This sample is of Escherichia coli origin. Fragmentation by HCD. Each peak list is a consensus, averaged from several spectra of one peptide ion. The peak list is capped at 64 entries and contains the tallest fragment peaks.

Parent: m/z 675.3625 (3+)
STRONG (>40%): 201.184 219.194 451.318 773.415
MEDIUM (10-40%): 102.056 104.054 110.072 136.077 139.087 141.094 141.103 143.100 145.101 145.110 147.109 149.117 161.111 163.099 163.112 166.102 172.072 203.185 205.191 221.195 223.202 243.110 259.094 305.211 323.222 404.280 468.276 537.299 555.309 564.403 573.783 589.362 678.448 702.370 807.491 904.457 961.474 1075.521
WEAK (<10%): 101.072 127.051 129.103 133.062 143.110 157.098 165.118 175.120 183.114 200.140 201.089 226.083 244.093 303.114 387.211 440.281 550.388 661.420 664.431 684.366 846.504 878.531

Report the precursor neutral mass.
2023.066 Da. Working: subtract the proton mass 1.00728 from the m/z, then multiply by 3.

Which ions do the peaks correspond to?
451.318 (y1) | 564.403 (y2) | 678.448 (y3) | 807.491 (y4) | 878.531 (y5) | 468.276 (b1) | 555.309 (b2) | 702.370 (b3) | 773.415 (b4) | 904.457 (b5) | 961.474 (b6) | 1075.521 (b7) | 661.420 (y3-NH3) | 537.299 (b2-H2O) | 684.366 (b3-H2O) | 440.281 (a1) | 243.110 (internal GNA) | 303.114 (internal MGN) | 102.056 (E immonium) | 104.054 (M immonium) | 136.077 (Y immonium) | 305.211 (cleaved tag)

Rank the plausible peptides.
[+304.2054]-YSFAMGNAAENIK[+304.2054], firm

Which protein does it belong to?
Sugar phosphatase YbiV (ybiV, P75792), residues 228 to 240.

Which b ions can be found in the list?
b1, b2, b3, b4, b5, b6 and b7.

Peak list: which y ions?
y1, y2, y3, y4 and y5.

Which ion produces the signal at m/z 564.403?
Ion: y2. m/z: 564.403. Corresponds to the last 2 residues (IK), charge 1+.